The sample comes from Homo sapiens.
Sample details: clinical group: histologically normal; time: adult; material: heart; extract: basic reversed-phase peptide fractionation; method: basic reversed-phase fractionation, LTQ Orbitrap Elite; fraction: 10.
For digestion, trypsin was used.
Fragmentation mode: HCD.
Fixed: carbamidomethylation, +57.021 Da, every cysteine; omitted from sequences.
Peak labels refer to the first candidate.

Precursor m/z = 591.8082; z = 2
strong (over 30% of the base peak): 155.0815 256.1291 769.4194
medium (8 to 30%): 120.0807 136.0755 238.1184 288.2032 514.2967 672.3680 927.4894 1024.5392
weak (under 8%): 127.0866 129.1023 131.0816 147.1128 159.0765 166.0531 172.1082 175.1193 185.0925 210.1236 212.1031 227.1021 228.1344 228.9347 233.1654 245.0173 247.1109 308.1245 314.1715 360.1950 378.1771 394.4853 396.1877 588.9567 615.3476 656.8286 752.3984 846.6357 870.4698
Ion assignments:
175.1193: y1 +R
288.2032: y2 +L
514.2967: y4 +PE
615.3476: y5 +T
672.3680: y6 +G
769.4194: y7 +P
870.4698: y8 +T
927.4894: y9 +G
1024.5392: y10 +P
159.0765: b2 +AS
256.1291: b3 +P
752.3984: y7-NH3
238.1184: b3-H2O
396.1877: b5-H2O
131.0816: a2
228.1344: a3
127.0866: int. PG-CO
155.0815: int. PG
185.0925: int. SP
227.1021: int. PE
Top candidate: ASPGTPGTPELR (confidence 0.99)
PTMs: none
Elemental formula: C50H83N15O18
Theoretical neutral mass: 1181.6041 Da
Mass error: -1.9 ppm
Cleavages seen: 9 of 11
Protein: LIM domain-binding protein 3 (LDB3, O75112)
Residues the ladder does not order: A1-S2, P9-E10